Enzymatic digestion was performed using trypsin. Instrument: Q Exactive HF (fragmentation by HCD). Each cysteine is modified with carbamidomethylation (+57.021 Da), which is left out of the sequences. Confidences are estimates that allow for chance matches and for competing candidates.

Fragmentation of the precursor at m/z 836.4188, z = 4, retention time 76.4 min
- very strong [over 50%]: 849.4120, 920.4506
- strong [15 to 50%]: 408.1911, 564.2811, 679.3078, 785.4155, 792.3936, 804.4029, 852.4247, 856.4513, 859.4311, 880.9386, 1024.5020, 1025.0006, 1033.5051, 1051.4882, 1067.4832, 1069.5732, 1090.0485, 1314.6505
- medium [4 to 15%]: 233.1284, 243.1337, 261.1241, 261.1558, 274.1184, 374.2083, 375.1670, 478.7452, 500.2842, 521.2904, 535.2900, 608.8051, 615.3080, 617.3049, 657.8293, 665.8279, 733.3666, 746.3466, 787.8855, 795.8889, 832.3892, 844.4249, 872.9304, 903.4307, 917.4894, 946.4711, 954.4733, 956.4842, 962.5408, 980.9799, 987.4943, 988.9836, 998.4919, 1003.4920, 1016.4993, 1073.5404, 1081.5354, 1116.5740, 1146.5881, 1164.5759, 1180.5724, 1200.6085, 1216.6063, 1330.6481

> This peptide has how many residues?
The peptide is 30 residues long.

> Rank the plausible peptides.
IETRFPDPLM[Oxidation]NPYLGFSALLMAGLDGVM[Oxidation]NK 99%

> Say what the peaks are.
- 849.4120: y8
- 920.4506: y9
- 564.2811: y5
- 859.4311: b7
- 679.3078: y6
- 1051.4882: y10
- 408.1911: y3
- 1069.5732: b9
- 785.4155: y8-CH4SO
- 1025.0006: b18-NH3++
- 1033.5051: b18++
- 792.3936: y7
- 856.4513: y9-CH4SO
- 852.4247: b14++
- 1090.0485: b19++
- 1024.5020: b18-H2O++
- 880.9386: b15++
- 500.2842: b4
- 988.9836: b17-H2O++
- 1164.5759: y11
- 1330.6481: b11
- 261.1558: y2
- 478.7452: b8++
- 233.1284: int(PY-CO)
- 956.4842: b8
- 261.1241: int(PY)
- 987.4943: y10-CH4SO
- 615.3080: y6-CH4SO
- 795.8889: b13++
- 665.8279: b11++
- 954.4733: b16++
- 1216.6063: b10
- 535.2900: b9++
- 243.1337: b2
- 608.8051: b10++
- 1081.5354: b19-NH3++
- 374.2083: int(PYL)
- 998.4919: y19-NH3++
- 375.1670: int(LM[Oxidation]N)
- 1146.5881: b20++
- 832.3892: y8-NH3
- 903.4307: y9-NH3